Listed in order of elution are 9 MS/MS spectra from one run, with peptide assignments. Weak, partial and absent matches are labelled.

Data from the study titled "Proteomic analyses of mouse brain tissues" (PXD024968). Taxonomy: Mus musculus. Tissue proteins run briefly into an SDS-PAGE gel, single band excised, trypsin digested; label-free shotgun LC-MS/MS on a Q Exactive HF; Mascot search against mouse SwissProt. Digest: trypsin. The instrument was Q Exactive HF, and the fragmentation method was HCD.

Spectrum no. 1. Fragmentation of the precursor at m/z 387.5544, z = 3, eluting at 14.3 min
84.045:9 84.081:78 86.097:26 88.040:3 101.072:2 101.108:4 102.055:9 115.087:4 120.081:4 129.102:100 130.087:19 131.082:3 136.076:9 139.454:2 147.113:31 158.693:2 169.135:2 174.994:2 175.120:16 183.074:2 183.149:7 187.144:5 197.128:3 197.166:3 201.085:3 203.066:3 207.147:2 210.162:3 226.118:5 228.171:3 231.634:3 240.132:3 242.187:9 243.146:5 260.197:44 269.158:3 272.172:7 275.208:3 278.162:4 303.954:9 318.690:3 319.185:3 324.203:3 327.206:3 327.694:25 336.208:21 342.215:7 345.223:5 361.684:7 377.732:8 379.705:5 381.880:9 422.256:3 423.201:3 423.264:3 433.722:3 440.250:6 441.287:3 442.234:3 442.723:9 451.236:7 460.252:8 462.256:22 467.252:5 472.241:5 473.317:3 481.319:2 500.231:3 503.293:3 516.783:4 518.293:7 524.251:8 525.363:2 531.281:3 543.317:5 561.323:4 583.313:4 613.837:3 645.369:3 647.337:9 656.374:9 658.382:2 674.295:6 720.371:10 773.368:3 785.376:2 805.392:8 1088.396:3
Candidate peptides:
1) KVKDEVSDLK: confident, 99%
Mass error: -3.0 ppm
Share of listed intensity explained: 58%
Protein match: Nebulin (Neb, A0A571BF58)
Assigned peaks: 129.102 y1-H2O, 84.081 K-NH3 immonium, 260.197 y2, 147.113 y1, 86.097 L/I immonium, 462.256 y4, 130.087 y1-NH3, 84.045 E-H2O immonium, 102.055 E immonium, 442.723 b8-NH3++, 242.187 y2-H2O, 381.880 prec-NH3+++, 805.392 y7, 451.236 b8++, 543.317 y5-H2O, 467.252 y8++, 472.241 internal-VKDE, 516.783 y9++, 101.108 a1, 583.313 b5-NH3, 561.323 y5, 442.234 b8-H2O++, 228.171 b2, 88.040 D immonium, 231.634 y4++, 210.162 b2-H2O

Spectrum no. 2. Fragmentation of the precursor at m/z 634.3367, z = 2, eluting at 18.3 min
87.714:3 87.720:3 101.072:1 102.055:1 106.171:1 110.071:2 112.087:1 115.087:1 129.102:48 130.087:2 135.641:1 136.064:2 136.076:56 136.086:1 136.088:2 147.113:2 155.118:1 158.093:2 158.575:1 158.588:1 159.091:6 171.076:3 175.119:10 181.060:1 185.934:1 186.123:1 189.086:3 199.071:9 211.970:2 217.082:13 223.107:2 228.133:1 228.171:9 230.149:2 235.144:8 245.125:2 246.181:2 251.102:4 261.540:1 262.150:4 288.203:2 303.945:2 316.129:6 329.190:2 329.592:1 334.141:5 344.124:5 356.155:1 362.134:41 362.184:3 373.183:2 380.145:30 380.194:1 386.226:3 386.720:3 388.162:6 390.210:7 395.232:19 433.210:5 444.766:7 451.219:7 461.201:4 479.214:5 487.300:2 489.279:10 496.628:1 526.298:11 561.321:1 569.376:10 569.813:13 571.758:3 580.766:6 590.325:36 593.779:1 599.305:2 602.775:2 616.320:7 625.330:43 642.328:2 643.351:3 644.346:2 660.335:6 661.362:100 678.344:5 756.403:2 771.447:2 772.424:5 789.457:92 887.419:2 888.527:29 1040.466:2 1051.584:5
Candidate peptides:
1) ESYVKATVQSR: confident, 99%
Mass error: +1.6 ppm
Share of listed intensity explained: 77%
Protein match: Myosin-4 (Myh4, Q5SX39)
Assigned peaks: 661.362 y6, 789.457 y7, 136.076 Y immonium, 625.330 prec-H2O++, 362.134 b3-H2O, 590.325 y5, 380.145 b3, 888.527 y8, 395.232 y7++, 569.813 y10++, 217.082 b2, 526.298 y9++, 489.279 y4, 175.119 y1, 228.171 internal-VK, 199.071 b2-H2O, 444.766 y8++, 390.210 y3, 451.219 a4, 660.335 b6-H2O, 772.424 y7-NH3, 479.214 b4, 1051.584 y9, 678.344 b6, 262.150 y2, 461.201 b4-H2O, 251.102 internal-SY, 643.351 y6-H2O, 386.226 y7-H2O++, 189.086 a2, 386.720 y7-NH3++, 245.125 y2-NH3, 223.107 internal-SY-CO, 373.183 y3-NH3, 771.447 y7-H2O, 158.093 y1-NH3, 228.133 internal-VQ, 102.055 a1, 101.072 Q immonium, 112.087 R-NH3 immonium

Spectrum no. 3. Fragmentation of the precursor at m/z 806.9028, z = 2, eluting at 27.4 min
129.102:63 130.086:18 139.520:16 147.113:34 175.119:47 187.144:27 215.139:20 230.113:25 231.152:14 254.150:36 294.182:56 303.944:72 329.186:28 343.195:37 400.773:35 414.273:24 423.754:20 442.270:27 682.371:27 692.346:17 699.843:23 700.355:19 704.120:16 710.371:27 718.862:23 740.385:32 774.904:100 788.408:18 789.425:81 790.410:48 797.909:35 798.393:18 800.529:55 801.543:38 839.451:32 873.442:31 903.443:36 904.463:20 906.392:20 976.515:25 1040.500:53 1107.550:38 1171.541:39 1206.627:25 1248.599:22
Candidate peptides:
1) LTGAVMHYGNM[+15.9949]KFK: confident, 99%
Mass error: +0.6 ppm
Share of listed intensity explained: 58%
Assigned peaks: 774.904 prec-CH4SO++, 129.102 y1-H2O, 294.182 y2, 1040.500 y8, 1171.541 y9, 1107.550 y9-CH4SO, 343.195 b4, 903.443 y7, 254.150 b3-H2O, 797.909 prec-H2O++, 147.113 y1, 740.385 y6, 873.442 b8, 329.186 internal-TGAV, 710.371 b7, 187.144 a2, 442.270 b5, 682.371 a7, 230.113 internal-TGA, 414.273 a5, 699.843 y12++, 215.139 b2, 130.086 y1-NH3, 798.393 prec-NH3++, 692.346 b7-H2O

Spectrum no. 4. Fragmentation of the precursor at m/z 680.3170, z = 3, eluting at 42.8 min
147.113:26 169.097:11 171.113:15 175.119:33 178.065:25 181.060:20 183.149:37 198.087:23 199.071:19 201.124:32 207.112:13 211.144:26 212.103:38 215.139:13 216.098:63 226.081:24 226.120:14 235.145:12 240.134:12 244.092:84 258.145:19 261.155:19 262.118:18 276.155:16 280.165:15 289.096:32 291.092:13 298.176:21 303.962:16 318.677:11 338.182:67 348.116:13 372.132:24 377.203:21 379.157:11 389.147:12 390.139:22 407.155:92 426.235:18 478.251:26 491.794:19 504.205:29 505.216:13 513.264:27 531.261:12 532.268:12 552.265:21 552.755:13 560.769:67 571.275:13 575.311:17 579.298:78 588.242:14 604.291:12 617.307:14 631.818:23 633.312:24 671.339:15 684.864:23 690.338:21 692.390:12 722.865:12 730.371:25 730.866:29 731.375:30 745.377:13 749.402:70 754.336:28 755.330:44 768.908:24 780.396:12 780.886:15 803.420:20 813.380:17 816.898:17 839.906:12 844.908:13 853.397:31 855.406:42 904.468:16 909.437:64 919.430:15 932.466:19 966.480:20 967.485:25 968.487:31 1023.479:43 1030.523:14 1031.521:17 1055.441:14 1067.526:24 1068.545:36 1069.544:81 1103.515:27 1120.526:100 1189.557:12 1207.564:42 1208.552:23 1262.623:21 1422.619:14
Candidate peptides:
1) NEYPLSQSPNC[+57.0215]GITTTEK: confident, 99%
Mass error: -1.1 ppm
Share of listed intensity explained: 50%
Protein match: Titin (Ttn, A2ASS6)
Assigned peaks: 1120.526 y10, 407.155 b3, 244.092 b2, 579.298 y5, 749.402 y7, 560.769 y10++, 338.182 y6-NH3++, 909.437 y8, 216.098 a2, 1023.479 y9, 1207.564 y11, 212.103 internal-PN, 183.149 internal-PL-CO, 201.124 internal-LS, 504.205 b4, 1103.515 y10-NH3, 513.264 internal-PLSQS, 478.251 y4, 147.113 y1, 211.144 internal-PL, 372.132 internal-PNC[+57.0215], 226.081 b2-H2O, 377.203 y3, 298.176 internal-PLS, 258.145 y2-H2O, 426.235 internal-PLSQ, 816.898 y15++, 276.155 y2, 171.113 internal-GI, 280.165 internal-PLS-H2O, 215.139 internal-IT, 604.291 y11++, 1189.557 y11-H2O, 692.390 y6, 389.147 b3-H2O, 379.157 a3

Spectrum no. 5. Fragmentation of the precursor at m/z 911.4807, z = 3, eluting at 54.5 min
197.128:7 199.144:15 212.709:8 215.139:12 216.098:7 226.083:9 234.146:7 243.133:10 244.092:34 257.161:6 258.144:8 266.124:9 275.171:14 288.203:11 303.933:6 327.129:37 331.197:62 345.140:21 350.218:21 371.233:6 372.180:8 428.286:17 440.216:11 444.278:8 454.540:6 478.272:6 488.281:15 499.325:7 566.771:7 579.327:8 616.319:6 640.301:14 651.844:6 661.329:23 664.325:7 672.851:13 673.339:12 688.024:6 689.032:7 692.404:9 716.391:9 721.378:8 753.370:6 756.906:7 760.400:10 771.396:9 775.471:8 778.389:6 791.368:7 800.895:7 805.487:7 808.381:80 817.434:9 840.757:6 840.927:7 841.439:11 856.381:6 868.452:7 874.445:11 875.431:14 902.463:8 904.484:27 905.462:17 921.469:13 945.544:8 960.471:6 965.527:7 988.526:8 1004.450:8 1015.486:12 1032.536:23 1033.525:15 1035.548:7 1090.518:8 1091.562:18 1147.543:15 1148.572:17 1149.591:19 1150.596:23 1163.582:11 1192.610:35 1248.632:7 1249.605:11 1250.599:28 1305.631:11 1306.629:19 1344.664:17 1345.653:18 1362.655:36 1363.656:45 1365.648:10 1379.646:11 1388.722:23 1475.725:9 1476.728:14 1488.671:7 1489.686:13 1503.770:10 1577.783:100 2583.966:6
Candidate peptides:
1) LVHQTILC[+57.0215]HQNPVTGLLPASYDQK: confident, 99%
Mass error: +3.2 ppm
Share of listed intensity explained: 26%
Protein match: Phosphorylase b kinase regulatory subunit alpha, skeletal muscle isoform (Phka1, P18826)
Assigned peaks: 808.381 y7, 1192.610 y11, 1388.722 y13, 350.218 b3, 1091.562 y10, 1344.664 b11, 905.462 prec-H2O+++, 275.171 y2, 640.301 y5, 672.851 b11++, 921.469 y8, 1163.582 b21-NH3++, 841.439 b15-NH3++, 692.404 b6, 258.144 y2-NH3, 721.378 b12++, 579.327 b5, 664.325 b11-NH3++, 791.368 y7-NH3, 805.487 b7, 840.927 b15-H2O++, 965.527 b8, 840.757 y22+++, 257.161 y2-H2O, 478.272 b4
Probable second peptide in the scan: NETLGGTC[+57.0215]LNVGC[+57.0215]IPSK/2 at m/z 910.44, with 234.146 y2, 244.092 b2, 331.197 y3, 345.140 b3, 444.278 y4, 661.329 y6, 760.400 y7, 874.445 y8, 1305.631 y12, 1362.655 y13, 1475.725 y14

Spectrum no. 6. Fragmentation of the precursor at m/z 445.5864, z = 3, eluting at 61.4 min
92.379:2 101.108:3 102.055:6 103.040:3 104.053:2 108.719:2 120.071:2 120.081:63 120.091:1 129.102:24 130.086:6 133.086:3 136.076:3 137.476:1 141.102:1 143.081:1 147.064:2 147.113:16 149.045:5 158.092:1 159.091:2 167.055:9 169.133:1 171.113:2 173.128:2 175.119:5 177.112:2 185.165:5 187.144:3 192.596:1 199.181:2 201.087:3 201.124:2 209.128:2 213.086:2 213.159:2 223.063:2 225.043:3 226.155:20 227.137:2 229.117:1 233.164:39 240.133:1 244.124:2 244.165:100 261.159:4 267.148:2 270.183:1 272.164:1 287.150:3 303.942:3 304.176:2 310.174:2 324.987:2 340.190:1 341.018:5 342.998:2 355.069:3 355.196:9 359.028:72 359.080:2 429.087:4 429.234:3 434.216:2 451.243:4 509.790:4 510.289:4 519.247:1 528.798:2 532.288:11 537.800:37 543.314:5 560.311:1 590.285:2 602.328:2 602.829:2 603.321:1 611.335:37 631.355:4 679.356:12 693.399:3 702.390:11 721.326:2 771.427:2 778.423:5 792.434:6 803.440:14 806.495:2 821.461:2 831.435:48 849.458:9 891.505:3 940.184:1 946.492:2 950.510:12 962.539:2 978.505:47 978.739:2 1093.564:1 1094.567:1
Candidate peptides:
1) LFFRLDVAEPK: confident, 99%
Mass error: -1.5 ppm
Share of listed intensity explained: 53%
Protein match: Obscurin (Obscn, A2AAJ9)
Assigned peaks: 244.165 y2, 120.081 F immonium, 233.164 a2, 611.335 y10++, 537.800 y9++, 129.102 y1-H2O, 226.155 y2-H2O, 147.113 y1, 532.288 internal-FRLD, 355.196 y3-H2O, 130.086 y1-NH3, 792.434 b6, 102.055 E immonium, 543.314 y5, 261.159 b2, 451.243 internal-FFR, 201.087 internal-AE, 101.108 K immonium, 891.505 b7, 528.798 y9-H2O++, 602.829 y10-NH3++, 201.124 internal-LD-CO, 962.539 b8, 602.328 y10-H2O++, 304.176 internal-FR, 771.427 y7, 227.137 y2-NH3, 171.113 internal-VA, 229.117 internal-LD, 272.164 y5++

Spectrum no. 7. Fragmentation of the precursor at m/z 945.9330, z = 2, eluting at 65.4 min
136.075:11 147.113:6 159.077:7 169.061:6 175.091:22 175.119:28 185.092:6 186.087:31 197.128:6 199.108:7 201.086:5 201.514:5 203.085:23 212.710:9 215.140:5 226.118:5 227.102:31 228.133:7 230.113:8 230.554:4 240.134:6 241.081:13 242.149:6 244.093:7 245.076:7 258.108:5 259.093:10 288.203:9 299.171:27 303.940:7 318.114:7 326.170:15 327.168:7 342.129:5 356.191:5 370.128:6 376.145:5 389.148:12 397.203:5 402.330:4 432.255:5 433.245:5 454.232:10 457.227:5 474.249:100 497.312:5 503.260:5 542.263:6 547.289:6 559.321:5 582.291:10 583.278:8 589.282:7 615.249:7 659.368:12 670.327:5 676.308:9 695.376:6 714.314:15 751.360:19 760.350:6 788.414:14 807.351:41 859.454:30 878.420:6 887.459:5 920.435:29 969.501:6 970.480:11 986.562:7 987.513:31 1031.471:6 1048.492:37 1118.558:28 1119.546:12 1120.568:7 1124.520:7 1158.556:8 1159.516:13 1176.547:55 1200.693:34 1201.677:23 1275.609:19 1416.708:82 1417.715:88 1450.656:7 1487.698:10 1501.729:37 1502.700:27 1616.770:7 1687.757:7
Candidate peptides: unassigned

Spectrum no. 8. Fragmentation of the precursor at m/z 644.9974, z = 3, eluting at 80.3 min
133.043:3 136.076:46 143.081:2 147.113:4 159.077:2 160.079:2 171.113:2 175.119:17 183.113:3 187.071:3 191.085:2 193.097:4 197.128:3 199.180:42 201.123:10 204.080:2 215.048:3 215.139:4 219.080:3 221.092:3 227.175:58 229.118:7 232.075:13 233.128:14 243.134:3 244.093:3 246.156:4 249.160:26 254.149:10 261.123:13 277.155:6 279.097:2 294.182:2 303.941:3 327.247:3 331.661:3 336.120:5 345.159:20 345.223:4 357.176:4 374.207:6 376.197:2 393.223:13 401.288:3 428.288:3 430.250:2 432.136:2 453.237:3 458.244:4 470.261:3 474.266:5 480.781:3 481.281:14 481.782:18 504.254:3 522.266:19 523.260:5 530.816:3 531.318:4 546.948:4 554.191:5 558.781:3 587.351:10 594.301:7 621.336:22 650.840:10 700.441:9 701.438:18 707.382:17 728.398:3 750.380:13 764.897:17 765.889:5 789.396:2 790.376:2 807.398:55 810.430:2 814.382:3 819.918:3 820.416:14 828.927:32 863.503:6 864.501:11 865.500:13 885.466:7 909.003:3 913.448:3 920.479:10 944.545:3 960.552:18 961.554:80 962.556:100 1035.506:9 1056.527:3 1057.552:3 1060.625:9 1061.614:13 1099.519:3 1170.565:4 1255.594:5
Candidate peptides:
1) YLQDLLAWVEENQRR: fairly confident, 90%
Mass error: -7.7 ppm
Share of listed intensity explained: 22%
Protein match: Plectin (Plec, Q9QXS1)
Assigned peaks: 136.076 Y immonium, 828.927 y13++, 249.160 a2, 175.119 y1, 707.382 y11++, 764.897 y12++, 820.416 y13-NH3++, 650.840 y10++, 885.466 y14++, 594.301 y9++, 277.155 b2, 1170.565 y9-NH3, 357.176 internal-LQD, 558.781 y8++, 814.382 y6-NH3, 819.918 y13-H2O++, 728.398 b6-H2O, 470.261 internal-LQDL, 913.448 y7-NH3, 1099.519 y8-NH3
Probable second peptide in the scan: AC[+57.0215]LISMGYDLGEVEFAR/3 at m/z 644.31, with 232.075 b2, 246.156 y2, 345.159 b3, 393.223 y3, 458.244 b4, 522.266 y4, 621.336 y5, 750.380 y6, 807.398 y7, 920.479 y8, 1035.506 y9, 1255.594 y11

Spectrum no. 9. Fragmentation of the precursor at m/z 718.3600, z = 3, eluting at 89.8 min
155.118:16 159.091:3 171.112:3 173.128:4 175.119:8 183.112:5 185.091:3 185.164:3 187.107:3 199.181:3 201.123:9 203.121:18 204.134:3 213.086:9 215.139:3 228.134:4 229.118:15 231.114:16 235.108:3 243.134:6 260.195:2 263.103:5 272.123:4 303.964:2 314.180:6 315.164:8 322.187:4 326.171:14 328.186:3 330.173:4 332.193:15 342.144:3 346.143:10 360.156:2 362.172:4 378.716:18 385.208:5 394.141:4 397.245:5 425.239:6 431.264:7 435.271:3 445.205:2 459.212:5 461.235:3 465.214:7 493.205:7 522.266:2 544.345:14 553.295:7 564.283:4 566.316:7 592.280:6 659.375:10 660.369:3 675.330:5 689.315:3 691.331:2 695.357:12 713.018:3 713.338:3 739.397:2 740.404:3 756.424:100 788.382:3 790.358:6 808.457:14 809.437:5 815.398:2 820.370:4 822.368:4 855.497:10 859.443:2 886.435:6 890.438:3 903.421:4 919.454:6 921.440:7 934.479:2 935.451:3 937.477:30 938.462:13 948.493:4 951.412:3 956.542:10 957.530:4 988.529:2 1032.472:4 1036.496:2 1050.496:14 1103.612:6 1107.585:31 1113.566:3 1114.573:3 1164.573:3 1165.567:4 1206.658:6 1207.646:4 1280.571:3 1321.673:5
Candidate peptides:
1) VMDFVTDLEFTVPDLVQGK: fairly confident, 90%
Mass error: -8.4 ppm
Share of listed intensity explained: 52%
Protein match: Titin (Ttn, A2ASS6)
Assigned peaks: 756.424 y7, 378.716 y7++, 203.121 a2, 231.114 b2, 332.193 y3, 326.171 internal-PDL, 544.345 y5, 346.143 b3, 659.375 y6, 855.497 y8, 956.542 y9, 201.123 internal-VT, 213.086 internal-PD, 315.164 y3-NH3, 431.264 y4, 921.440 b8, 553.295 internal-PDLVQ, 592.280 b5, 425.239 internal-VPDL, 243.134 internal-LE, 1103.612 y10, 314.180 y3-H2O, 183.112 internal-VT-H2O, 459.212 internal-TDLE, 263.103 internal-DF, 173.128 internal-VT-CO, 362.172 internal-DFV, 228.134 internal-VQ, 903.421 b8-H2O, 564.283 a5, 394.141 internal-MDF, 1032.472 b9-H2O, 215.139 internal-LE-CO, 185.091 internal-PD-CO, 235.108 internal-DF-CO, 187.107 y2-NH3, 204.134 y2, 739.397 y7-NH3
Probable second peptide in the scan: LDVGLELEMLFR/2 at m/z 717.89, with 175.119 y1, 229.118 b2, 322.187 y2, 328.186 b3, 385.208 b4, 435.271 y3, 566.316 y4, 695.357 y5, 937.477 y7, 1107.585 y9, 1206.658 y10